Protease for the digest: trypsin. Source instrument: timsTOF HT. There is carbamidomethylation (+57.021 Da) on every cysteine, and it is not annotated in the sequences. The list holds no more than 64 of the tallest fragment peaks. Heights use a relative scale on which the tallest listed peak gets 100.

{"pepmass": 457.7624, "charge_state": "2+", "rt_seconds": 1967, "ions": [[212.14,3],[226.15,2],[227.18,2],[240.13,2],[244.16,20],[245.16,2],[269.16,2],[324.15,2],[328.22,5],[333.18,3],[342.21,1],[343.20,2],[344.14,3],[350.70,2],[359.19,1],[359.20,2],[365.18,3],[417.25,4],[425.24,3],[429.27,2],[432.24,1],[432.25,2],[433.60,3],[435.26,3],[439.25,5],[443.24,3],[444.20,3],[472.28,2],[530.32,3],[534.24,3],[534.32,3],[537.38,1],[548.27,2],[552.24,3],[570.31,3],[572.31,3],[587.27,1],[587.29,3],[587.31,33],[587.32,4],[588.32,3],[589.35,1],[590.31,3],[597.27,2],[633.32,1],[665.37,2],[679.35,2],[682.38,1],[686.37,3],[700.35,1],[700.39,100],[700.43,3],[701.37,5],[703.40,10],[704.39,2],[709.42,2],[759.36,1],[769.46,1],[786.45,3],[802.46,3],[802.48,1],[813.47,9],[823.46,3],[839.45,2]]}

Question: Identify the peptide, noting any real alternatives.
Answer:
1. TLIEVDPK (confidence 99%)

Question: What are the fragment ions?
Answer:
* 227.18 = int(LI)
* 328.22 = b3
* 350.70 = y6 2+
* 359.20 = y3
* 587.31 = y5
* 682.38 = y6-H2O
* 700.39 = y6
* 813.47 = y7

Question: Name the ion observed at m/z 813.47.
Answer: That peak, m/z 813.47, is y7: the last 7 residues (LIEVDPK), charge 1+.